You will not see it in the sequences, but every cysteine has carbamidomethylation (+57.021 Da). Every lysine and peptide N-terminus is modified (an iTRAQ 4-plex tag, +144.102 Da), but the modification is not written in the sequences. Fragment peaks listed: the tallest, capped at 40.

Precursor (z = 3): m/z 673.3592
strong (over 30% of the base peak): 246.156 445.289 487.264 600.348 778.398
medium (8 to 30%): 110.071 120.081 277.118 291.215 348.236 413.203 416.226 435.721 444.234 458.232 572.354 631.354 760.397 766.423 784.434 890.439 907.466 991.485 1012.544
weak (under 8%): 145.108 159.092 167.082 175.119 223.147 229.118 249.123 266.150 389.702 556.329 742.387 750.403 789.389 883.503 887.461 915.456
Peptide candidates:
  VGDAIPSVEVFEGEPGK | 99%
PTMs: only the fixed ones
Molecular formula: C85[13C]6H144N20[15N]2O29
Mass error: -2.7 ppm
Intensity explained: 67%
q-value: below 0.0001
Source protein: Peroxiredoxin-5, mitochondrial (Prdx5, P99029)
Protein positions: 54-70
Species: Mus musculus
Peak identities:
445.29 → y3
600.35 → b5
487.26 → b4
631.35 → y5
416.23 → b3
291.22 → y1
120.08 → imm. F
1012.54 → b9
348.24 → y2
413.20 → int PSVE
572.35 → a5
907.47 → y7
760.40 → y6
784.43 → b7
277.12 → int FE
890.44 → y7-NH3
223.15 → y3++
145.11 → tag ion
249.12 → int FE-CO
883.50 → b8
229.12 → int VE
742.39 → y6-H2O

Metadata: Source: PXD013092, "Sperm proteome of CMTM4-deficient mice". The sample was taken from Mus musculus. Sample conditions: material: sperm; itraq mix: Cmtm4 knockout and wild type. Peptides were generated by digestion with trypsin. The instrument in this experiment was Q Exactive.